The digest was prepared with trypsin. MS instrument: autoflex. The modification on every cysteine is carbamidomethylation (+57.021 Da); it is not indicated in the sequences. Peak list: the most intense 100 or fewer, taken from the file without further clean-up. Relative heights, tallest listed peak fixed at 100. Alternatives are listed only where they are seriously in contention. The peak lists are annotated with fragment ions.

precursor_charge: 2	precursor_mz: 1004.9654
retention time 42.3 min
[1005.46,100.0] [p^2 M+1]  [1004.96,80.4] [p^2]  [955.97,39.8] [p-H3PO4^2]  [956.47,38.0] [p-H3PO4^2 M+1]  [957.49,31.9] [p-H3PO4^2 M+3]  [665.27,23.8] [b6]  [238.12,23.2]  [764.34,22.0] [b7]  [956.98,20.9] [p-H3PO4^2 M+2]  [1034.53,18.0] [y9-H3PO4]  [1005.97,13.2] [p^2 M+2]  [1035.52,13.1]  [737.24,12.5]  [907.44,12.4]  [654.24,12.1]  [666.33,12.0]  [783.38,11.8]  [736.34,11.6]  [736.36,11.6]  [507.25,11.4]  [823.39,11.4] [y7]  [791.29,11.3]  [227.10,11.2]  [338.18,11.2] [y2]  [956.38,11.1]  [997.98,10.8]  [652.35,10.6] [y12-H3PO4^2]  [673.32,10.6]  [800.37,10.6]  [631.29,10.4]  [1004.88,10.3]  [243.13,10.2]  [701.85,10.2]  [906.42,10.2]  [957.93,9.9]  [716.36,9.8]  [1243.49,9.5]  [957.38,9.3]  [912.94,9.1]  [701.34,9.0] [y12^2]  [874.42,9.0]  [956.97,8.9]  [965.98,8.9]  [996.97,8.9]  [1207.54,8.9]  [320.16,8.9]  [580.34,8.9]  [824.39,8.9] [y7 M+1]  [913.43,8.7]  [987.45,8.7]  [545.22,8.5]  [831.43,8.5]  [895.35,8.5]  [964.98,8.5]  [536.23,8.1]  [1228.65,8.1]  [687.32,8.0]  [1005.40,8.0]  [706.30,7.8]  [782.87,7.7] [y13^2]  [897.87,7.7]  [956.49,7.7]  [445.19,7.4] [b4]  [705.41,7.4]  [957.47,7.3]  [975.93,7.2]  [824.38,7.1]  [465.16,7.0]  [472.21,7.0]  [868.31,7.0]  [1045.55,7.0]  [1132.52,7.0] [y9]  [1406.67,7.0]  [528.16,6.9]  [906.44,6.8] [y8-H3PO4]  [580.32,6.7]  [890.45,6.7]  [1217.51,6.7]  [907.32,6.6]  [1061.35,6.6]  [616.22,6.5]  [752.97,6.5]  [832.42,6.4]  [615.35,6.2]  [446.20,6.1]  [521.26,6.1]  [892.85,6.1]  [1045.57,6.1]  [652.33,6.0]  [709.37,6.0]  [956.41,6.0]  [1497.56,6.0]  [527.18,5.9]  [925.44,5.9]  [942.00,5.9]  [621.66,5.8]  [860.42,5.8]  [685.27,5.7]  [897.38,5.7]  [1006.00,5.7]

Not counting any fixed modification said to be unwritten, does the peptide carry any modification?
Yes, it is modified: phosphorylation on T10.

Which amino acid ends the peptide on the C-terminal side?
Arginine, R.

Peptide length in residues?
17 residues long.

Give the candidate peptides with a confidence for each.
LSEDYGVLKT(ph)DEGIAYR
Conf.: 0.99
Next best: none

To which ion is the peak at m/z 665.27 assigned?
Identity of m/z 665.27: b6 - the first 6 residues (LSEDYG), charge 1+.

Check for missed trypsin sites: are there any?
Yes, 1; the enzyme did not cut after K9.